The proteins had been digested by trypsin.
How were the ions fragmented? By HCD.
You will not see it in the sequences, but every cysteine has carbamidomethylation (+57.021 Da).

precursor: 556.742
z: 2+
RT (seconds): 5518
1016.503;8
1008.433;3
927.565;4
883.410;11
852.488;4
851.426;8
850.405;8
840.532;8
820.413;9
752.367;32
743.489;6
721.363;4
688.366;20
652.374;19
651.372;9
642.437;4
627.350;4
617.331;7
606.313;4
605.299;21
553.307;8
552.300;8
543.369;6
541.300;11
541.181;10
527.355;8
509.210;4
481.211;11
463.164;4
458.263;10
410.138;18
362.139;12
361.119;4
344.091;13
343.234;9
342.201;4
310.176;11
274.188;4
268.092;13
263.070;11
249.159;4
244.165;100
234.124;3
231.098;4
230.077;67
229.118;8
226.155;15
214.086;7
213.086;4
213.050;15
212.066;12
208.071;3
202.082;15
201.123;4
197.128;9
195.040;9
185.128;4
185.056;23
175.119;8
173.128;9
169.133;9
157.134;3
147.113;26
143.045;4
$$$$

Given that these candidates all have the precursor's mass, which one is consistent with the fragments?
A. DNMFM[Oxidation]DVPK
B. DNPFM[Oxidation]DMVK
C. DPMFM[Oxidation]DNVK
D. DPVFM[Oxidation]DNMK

The answer is A.

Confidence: very strong
Peak annotations:
147.113	y1
169.133	int VP-CO
197.128	int VP
202.082	a2
212.066	b2-H2O
213.050	b2-NH3
226.155	y2-H2O
230.077	b2
244.165	y2
263.070	int M[Oxidation]D
343.234	y3
344.091	b3-NH3
361.119	b3
362.139	int M[Oxidation]DV
410.138	int FM[Oxidation]D
458.263	y4
509.210	int FM[Oxidation]DV
541.181	int MFM[Oxidation]D
541.300	y5-CH4SO
605.299	y5
688.366	y6-CH4SO
752.367	y6
883.410	y7